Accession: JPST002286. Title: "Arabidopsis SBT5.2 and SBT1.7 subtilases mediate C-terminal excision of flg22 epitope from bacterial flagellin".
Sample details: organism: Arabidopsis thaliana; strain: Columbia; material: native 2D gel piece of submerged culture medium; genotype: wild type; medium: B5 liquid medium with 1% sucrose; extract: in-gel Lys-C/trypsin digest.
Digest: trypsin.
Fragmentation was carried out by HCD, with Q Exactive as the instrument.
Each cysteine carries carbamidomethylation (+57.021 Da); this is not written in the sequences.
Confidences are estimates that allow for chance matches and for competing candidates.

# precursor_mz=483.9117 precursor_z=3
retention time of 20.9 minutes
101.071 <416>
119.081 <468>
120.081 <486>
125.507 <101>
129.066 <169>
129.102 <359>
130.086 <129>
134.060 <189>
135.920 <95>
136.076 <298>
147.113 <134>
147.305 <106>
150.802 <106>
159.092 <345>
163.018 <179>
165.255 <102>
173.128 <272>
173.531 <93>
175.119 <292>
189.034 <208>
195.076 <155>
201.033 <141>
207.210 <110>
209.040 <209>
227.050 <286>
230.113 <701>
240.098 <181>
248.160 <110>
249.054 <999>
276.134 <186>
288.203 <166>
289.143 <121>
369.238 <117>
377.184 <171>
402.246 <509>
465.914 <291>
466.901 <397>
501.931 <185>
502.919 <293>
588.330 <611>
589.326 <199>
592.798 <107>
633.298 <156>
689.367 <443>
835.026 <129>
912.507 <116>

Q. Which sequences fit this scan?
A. TQFQQQTWNLR (99%)

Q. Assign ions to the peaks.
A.
230.113	b2
588.330	y4
402.246	y3
120.081	Imm-F
689.367	y5
101.071	Imm-Q
159.092	Imm-W
175.119	y1
377.184	b3
288.203	y2
633.298	b5